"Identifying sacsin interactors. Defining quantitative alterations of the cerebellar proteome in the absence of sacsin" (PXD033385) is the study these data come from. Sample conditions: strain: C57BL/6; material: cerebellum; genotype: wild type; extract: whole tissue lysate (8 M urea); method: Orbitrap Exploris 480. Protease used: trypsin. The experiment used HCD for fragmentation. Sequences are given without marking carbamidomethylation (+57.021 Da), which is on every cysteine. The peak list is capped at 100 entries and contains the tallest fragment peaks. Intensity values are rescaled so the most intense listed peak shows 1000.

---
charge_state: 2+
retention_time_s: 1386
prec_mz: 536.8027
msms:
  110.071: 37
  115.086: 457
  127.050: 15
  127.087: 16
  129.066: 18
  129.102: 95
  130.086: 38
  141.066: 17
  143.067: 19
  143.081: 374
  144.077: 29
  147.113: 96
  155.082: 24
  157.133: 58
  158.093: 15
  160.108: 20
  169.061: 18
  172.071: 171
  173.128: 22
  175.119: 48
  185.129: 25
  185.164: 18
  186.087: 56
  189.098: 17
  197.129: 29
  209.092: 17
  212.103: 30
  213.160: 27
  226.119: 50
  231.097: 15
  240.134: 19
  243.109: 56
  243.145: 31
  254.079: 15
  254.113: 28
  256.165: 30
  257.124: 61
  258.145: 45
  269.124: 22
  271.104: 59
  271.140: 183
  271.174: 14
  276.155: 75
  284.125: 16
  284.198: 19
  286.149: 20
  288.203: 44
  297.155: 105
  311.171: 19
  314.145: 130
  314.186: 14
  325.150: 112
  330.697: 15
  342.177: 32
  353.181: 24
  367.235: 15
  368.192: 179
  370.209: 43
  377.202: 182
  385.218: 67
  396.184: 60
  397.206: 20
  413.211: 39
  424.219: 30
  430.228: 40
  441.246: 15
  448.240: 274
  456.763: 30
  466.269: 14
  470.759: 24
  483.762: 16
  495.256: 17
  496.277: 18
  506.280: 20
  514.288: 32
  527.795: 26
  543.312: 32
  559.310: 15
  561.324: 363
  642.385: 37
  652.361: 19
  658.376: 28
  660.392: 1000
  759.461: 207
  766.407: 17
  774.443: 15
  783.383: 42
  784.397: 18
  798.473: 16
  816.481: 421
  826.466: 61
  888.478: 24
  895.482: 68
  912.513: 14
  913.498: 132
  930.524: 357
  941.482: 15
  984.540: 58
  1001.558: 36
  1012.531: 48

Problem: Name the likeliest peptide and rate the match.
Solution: AANGVVLATEK (confidence 99%)

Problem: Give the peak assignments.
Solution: 660.392: y6 | 115.086: a2 | 816.481: y8 | 143.081: b2 | 561.324: y5 | 930.524: y9 | 448.240: y4 | 759.461: y7 | 271.140: NGV internal | 377.202: y3 | 172.071: NG internal | 913.498: y9-NH3 | 314.145: b4 | 147.113: y1 | 129.102: y1-H2O | 276.155: y2 | 385.218: a5 | 257.124: b3 | 396.184: b5-NH3 | 984.540: y10-NH3 | 157.133: LA-CO internal | 186.087: AN internal | 243.109: ANG internal | 258.145: y2-H2O | 370.209: NGVV internal | 430.228: y4-H2O | 413.211: b5 | 130.086: y1-NH3 | 642.385: y6-H2O | 1001.558: y10 | 342.177: ANGV internal | 543.312: y5-H2O | 456.763: y9-H2O^2+ | 256.165: GVV internal | 144.077: NG-CO internal | 213.160: VL internal | 527.795: prec-H2O^2+ | 185.129: LA internal | 286.149: a4 | 284.198: VLA internal | 185.164: VL-CO internal | 495.256: b6-NH3 | 798.473: y8-H2O | 330.697: y6^2+ | 231.097: TE internal | 158.093: AN-CO internal | 912.513: y9-H2O

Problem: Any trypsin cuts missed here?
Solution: None present.

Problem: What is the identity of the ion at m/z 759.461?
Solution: For m/z 759.461, the assignment is y7: the last 7 residues (VVLATEK), charge 1+.

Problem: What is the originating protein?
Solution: Proteasome subunit alpha type-2 (PSMA2, P25787, Homo sapiens), residues 40 to 50; the same sequence is also encoded elsewhere (other genes: 1).

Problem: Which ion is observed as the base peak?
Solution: The signal at m/z 660.392 corresponds to y6, namely the last 6 residues (VLATEK), charge 1+.